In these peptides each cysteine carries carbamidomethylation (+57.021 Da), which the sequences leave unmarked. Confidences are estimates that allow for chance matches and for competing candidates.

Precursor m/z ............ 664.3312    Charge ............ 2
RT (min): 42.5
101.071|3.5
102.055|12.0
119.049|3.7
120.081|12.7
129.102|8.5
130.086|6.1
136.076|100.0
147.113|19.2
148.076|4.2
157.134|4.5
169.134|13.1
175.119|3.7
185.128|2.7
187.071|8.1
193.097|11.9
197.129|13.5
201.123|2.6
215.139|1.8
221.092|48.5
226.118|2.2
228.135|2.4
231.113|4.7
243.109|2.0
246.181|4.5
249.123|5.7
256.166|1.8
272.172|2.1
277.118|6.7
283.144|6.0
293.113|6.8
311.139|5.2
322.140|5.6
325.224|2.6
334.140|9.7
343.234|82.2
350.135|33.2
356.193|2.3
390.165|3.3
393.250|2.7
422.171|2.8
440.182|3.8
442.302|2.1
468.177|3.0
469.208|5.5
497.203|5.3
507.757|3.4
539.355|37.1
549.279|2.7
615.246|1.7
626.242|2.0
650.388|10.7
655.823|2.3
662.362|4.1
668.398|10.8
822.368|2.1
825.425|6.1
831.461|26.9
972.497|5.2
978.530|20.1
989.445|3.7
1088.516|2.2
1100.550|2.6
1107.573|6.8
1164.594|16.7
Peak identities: 102.06 [E immonium] | 120.08 [F immonium] | 129.10 [y1-H2O+] | 130.09 [y1-NH3+] | 136.08 [Y immonium] | 147.11 [y1+] | 169.13 [int(PV-CO)] | 187.07 [int(GE)] | 193.10 [a2+] | 197.13 [int(PV)] | 221.09 [b2+] | 246.18 [y2+] | 249.12 [int(EF-CO)] | 277.12 [int(EF)] | 283.14 [int(FY-CO)] | 293.11 [int(YE)] | 311.14 [int(FY)] | 322.14 [a3+] | 325.22 [y3-H2O+] | 334.14 [int(GEF)] | 343.23 [y3+] | 350.14 [b3+] | 390.17 [int(YEP)] | 393.25 [int(PVPV)] | 422.17 [int(EFY-H2O)] | 440.18 [int(EFY)] | 442.30 [y4+] | 469.21 [a4+] | 497.20 [b4+] | 539.36 [y5+] | 650.39 [y6-H2O+] | 655.82 [prec-NH3++] | 668.40 [y6+] | 831.46 [y7+] | 978.53 [y8+] | 1107.57 [y9+] | 1164.59 [y10+]
Top candidate: YGEFYEPVPVK [confident, 99%]
Chemical formula: C65H90N12O18 | Precursor error: -1.3 ppm | Intensity explained: 87% | Bond coverage: 10 of 10 | Protein's organism: Synechocystis sp. | Termini: one end was not made by the enzyme | Order not fixed by the main ion series: none

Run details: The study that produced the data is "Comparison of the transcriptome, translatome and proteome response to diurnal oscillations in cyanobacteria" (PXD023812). This sample is of Synechocystis sp. PCC 6803 substr. GT-I origin. Sample details: strain: PCC 6803 substrain GT-I; material: cells; medium: BG-11; setting: turbidostat photobioreactor, artificial day-night light regime, 7% CO2. Cleaved with trypsin. Instrument and fragmentation method: Q Exactive HF, HCD.